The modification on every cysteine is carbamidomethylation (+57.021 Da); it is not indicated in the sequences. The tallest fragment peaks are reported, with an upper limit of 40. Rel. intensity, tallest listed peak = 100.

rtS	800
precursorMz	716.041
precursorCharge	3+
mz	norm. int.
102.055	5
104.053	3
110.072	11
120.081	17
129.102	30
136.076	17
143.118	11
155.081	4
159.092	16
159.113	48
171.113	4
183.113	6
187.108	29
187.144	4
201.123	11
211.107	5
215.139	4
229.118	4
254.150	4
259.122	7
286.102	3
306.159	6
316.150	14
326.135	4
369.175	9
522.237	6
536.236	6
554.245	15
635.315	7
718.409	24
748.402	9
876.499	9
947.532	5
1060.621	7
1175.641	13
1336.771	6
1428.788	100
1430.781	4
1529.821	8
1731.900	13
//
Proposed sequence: SVEVDSTPGVDLAKILSEMR
Confidence in the match: near certain, 99%
Modified residues: none | Monoisotopic mass: 2145.0987 Da | Bond coverage: 13 of 19 | Species: Mus musculus | Observed mass: 2145.101 Da
Fragment annotation: 306.159 y2, 522.237 y4, 635.315 y5, 748.402 y6, 876.499 y7, 947.532 y8, 1060.621 y9, 1175.641 y10, 1428.788 y13, 1529.821 y14, 1731.900 y16, 187.108 b2, 316.150 b3, 159.113 a2, 155.081 internal-PG, 183.113 internal-LS-H2O, 201.123 internal-LS, 211.107 internal-VE-H2O, 229.118 internal-VE, 254.150 internal-PGV, 369.175 internal-PGVD, 102.055 imm(E), 104.053 imm(M)

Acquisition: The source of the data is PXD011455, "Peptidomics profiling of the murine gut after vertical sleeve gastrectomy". Species sampled: Mus musculus. The sample: extract: 80% acetonitrile supernatant, HLB solid phase extraction, reduced and alkylated peptides. Digestion enzyme: none used. The instrument in this experiment was Q Exactive.